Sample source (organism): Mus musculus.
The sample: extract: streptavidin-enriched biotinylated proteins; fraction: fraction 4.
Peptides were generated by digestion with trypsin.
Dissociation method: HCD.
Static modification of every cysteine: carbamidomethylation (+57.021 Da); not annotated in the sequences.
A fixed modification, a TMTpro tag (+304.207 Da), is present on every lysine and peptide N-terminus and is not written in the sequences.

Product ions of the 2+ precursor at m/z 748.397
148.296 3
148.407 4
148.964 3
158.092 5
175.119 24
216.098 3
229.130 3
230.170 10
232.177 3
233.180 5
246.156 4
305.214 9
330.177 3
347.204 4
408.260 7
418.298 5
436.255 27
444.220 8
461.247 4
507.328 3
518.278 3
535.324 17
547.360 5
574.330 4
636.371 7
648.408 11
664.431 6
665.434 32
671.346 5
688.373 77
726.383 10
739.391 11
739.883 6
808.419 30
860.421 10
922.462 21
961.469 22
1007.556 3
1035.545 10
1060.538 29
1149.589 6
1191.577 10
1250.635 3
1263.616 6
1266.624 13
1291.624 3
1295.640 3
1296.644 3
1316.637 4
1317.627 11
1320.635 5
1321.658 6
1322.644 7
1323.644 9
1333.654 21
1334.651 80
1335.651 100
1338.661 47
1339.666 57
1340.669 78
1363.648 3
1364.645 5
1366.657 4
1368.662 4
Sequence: MVTGDNINTAR [99%]
Modified residues: only the fixed ones
Theoretical neutral mass: 1494.7785 Da
Explained intensity: 38%
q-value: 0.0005
Measured neutral mass: 1494.779 Da
Explained peaks: {"y1": 175.12, "y2": 246.16, "y3": 347.20, "y4": 461.25, "y5": 574.33, "y6": 688.37, "y8": 860.42, "y9": 961.47, "y10": 1060.54, "b1": 436.26, "b2": 535.32, "b3": 636.37, "b5": 808.42, "b6": 922.46, "b7": 1035.55, "b8": 1149.59, "b9": 1250.64, "y1-NH3": 158.09, "y2-NH3": 229.13, "y3-NH3": 330.18, "y4-NH3": 444.22, "y6-NH3": 671.35, "a1": 408.26, "a2": 507.33, "a7": 1007.56, "precursor-H2O(2+)": 739.39, "precursor-NH3(2+)": 739.88, "cleaved tag": 305.21}